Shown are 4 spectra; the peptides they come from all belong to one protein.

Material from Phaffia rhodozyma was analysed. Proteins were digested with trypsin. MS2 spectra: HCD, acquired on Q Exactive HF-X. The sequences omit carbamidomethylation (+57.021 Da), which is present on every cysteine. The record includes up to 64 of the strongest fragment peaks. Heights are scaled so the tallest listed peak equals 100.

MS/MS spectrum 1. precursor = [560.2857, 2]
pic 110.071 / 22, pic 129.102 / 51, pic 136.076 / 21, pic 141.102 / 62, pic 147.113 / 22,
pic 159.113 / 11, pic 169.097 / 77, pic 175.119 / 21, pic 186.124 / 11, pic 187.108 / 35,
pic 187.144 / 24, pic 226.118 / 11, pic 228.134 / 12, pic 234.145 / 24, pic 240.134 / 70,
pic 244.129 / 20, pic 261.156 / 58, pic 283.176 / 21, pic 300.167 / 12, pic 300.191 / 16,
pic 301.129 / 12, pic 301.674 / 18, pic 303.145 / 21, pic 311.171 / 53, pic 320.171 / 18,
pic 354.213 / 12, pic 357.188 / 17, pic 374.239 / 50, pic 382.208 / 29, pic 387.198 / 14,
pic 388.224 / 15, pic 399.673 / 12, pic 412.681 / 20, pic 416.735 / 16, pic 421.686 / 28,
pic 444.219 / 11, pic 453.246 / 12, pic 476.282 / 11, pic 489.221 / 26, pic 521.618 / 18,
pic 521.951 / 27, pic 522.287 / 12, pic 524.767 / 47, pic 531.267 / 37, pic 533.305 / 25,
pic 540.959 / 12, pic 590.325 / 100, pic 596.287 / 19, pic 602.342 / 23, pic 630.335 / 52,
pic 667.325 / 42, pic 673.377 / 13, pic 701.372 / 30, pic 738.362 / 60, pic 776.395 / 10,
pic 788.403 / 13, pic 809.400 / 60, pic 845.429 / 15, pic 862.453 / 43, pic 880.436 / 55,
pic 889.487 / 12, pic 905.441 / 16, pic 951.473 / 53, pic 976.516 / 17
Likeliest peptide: APAAAAASSSTSK
Estimated confidence: 0.99
Ion assignments: y1 = 147.11; y2 = 234.15; y6 = 596.29; y7 = 667.33; y8 = 738.36; y9 = 809.40; y10 = 880.44; y11 = 951.47; y12++ = 524.77; b2 = 169.10; b3 = 240.13; b4 = 311.17; b5 = 382.21; b6 = 453.25; y1-H2O = 129.10; a2 = 141.10; a4 = 283.18; a5 = 354.21

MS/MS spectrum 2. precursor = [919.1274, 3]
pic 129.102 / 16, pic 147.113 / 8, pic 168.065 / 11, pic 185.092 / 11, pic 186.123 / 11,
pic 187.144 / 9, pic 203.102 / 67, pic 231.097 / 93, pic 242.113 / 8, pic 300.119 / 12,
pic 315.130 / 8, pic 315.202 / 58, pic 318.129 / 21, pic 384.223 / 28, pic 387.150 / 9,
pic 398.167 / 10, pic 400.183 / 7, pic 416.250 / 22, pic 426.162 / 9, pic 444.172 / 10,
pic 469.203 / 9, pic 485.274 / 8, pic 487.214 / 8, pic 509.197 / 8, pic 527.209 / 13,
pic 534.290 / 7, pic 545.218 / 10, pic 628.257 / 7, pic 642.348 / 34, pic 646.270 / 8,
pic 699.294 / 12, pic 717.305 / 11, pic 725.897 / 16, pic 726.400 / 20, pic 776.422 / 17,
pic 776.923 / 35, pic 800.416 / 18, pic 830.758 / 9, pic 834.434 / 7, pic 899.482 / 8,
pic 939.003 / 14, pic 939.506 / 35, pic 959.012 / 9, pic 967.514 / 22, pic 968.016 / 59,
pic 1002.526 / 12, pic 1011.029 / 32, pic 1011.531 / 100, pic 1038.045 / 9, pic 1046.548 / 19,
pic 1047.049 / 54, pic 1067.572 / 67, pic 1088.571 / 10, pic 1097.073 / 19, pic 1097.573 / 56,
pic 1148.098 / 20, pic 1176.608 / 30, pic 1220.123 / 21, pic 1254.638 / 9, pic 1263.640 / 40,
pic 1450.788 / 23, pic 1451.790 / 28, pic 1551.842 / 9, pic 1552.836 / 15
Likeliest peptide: TESSGTTASGPLDTPTGKPAVGTPETPAK
Estimated confidence: 0.99
Ion assignments: y1 = 147.11; y3 = 315.20; y4 = 416.25; y6 = 642.35; y8 = 800.42; y9 = 899.48; y11 = 1067.57; y11++ = 534.29; y15 = 1450.79; y15++ = 725.90; y16 = 1551.84; y16++ = 776.42; y19++ = 939.00; y20++ = 967.51; y21++ = 1011.03; y22++ = 1046.55; y23++ = 1097.07; b2 = 231.10; b3 = 318.13; y1-H2O = 129.10; y21-NH3++ = 1002.53; y22-NH3++ = 1038.05; b3-H2O = 300.12; b4-H2O = 387.15; b5-H2O = 444.17; b6-H2O = 545.22; b7-H2O = 646.27; b8-H2O = 717.31; a2 = 203.10; int(GK) = 186.12; int(SGP) = 242.11; int(PTGK) = 384.22; y15++ 13C = 726.40; y15 13C = 1451.79; y16 13C = 1552.84

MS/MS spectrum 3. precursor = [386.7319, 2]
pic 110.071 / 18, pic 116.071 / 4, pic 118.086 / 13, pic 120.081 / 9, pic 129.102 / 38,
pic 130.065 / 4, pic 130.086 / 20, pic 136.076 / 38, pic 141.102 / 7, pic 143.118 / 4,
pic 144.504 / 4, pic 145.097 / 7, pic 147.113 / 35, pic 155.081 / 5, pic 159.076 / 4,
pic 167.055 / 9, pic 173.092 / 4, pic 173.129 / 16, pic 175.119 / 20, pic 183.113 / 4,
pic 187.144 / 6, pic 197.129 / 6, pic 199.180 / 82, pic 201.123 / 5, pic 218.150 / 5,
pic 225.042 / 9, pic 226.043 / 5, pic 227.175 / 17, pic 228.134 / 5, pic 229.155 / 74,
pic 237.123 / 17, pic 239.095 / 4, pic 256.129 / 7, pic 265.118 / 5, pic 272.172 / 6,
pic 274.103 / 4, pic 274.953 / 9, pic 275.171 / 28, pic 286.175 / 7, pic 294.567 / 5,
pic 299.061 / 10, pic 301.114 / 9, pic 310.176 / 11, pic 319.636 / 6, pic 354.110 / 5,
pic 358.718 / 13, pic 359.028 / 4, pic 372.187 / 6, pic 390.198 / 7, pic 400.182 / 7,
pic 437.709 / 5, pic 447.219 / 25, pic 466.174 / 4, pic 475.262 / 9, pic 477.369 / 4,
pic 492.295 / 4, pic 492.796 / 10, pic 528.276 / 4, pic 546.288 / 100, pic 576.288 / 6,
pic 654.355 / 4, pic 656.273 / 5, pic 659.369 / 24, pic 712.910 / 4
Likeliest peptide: IIVGDGAK
Estimated confidence: 0.99
Ion assignments: y1 = 147.11; y2 = 218.15; y3 = 275.17; y4 = 390.20; y5 = 447.22; y6 = 546.29; y7 = 659.37; b2 = 227.18; y1-H2O = 129.10; y1-NH3 = 130.09; y2-NH3 = 201.12; y4-H2O = 372.19; y6-H2O = 528.28; a2 = 199.18; int(GDGA) = 301.11

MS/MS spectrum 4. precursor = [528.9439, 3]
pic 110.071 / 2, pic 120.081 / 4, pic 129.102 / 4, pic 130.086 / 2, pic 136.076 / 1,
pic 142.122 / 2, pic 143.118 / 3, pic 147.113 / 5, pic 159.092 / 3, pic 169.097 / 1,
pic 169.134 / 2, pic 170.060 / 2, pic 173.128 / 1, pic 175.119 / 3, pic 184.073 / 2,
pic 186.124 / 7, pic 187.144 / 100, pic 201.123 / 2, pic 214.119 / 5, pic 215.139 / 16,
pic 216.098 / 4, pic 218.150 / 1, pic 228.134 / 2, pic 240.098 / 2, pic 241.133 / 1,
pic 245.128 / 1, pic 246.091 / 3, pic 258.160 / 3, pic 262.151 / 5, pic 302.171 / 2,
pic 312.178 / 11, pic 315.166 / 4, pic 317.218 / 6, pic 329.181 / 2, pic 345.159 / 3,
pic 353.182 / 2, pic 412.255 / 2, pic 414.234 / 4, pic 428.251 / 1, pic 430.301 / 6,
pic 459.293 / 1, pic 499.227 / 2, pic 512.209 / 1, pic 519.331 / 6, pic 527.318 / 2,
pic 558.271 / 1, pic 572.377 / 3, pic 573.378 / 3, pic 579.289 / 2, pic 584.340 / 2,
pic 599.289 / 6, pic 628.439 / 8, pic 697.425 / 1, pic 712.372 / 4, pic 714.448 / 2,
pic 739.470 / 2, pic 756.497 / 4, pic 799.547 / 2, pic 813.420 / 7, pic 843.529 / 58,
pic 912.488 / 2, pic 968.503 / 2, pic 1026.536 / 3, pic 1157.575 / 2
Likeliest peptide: TINVMNVTLTADHR
Estimated confidence: 0.99
Ion assignments: y1 = 175.12; y2 = 312.18; y5 = 599.29; y6 = 712.37; y7 = 813.42; y8 = 912.49; y9 = 1026.54; y10 = 1157.58; y10++ = 579.29; b2 = 215.14; b3 = 329.18; b4 = 428.25; a2 = 187.14; int(VT-CO) = 173.13; int(NV-CO) = 186.12; int(VT) = 201.12; int(NV) = 214.12; int(IN) = 228.13; int(MN) = 246.09; int(NVT) = 315.17; int(NVM) = 345.16; imm H = 110.07
Probable co-eluting peptide: TISQVVIGLK/2 at m/z 529.33, with y1 = 147.11; b3 = 302.17; y3 = 317.22; y4 = 430.30; y6 = 628.44; y7 = 756.50; y8 = 843.53

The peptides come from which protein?
Acetyltransferase component of pyruvate dehydrogenase complex (A0A0F7SEG7).

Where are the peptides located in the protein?
IIVGDGAK (85-92), TESSGTTASGPLDTPTGKPAVGTPETPAK (142-170), APAAAAASSSTSK (224-236), TINVMNVTLTADHR (433-446).

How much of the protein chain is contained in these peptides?
The coverage comes to 64 of 472 residues, or 14%.